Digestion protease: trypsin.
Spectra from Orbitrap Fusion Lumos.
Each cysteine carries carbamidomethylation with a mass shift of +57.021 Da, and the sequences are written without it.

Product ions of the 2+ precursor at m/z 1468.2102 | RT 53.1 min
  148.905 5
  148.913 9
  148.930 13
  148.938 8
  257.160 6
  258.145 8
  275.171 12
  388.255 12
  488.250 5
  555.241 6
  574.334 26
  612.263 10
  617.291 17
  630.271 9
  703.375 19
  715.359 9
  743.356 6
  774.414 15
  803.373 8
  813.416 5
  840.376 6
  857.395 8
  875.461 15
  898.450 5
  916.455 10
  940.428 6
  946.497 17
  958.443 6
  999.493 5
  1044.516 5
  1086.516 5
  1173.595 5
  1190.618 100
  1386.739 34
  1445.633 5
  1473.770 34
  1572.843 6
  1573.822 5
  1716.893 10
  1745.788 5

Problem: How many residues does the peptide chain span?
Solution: Its length is 29 residues.

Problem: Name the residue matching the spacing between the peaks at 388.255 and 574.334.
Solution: Observed 186.079, residue mass 186.079, matched to tryptophan (W).

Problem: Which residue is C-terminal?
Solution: The residue is lysine (K).

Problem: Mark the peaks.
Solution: 275.171 y2, 388.255 y3, 574.334 y4, 703.375 y5, 774.414 y6, 875.461 y7, 946.497 y8, 1190.618 y10, 1386.739 y12, 1473.770 y13, 1572.843 y14, 1716.893 y16, 630.271 b7, 743.356 b8, 857.395 b9, 958.443 b10, 1745.788 b19, 257.160 y2-H2O, 258.145 y2-NH3, 1173.595 y10-NH3, 555.241 b6-H2O, 612.263 b7-H2O, 840.376 b9-NH3, 940.428 b10-H2O, 715.359 a8, 488.250 int. PFATA, 617.291 int. PFATAE

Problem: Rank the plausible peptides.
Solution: IGEGDTGLNTGGM[Oxidation]GSVSPVPFATAEWLQK (near certain, 99%)

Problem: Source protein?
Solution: Phosphoribosylamine--glycine ligase (purD, A0A2M8M3E1), residues 221 to 249.